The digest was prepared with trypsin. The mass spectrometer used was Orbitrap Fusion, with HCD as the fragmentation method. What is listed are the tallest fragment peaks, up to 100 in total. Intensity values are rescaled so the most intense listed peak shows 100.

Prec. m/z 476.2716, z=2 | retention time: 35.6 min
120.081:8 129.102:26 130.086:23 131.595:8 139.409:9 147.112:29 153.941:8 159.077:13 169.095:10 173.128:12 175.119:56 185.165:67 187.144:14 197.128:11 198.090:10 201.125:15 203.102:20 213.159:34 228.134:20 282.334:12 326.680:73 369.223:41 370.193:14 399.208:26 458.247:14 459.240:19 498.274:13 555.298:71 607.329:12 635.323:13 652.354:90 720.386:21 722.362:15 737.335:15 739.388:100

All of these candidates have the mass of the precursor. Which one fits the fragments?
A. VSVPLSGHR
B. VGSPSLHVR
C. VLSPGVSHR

Candidate C: VLSPGVSHR.

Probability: 0.99
Labelled peaks:
173.128 internal LS-CO
175.119 y1
185.165 a2
201.125 internal LS
213.159 b2
326.680 y6 2+
370.193 y7 2+
399.208 y3
498.274 y4
555.298 y5
635.323 y6-NH3
652.354 y6
722.362 y7-NH3
739.388 y7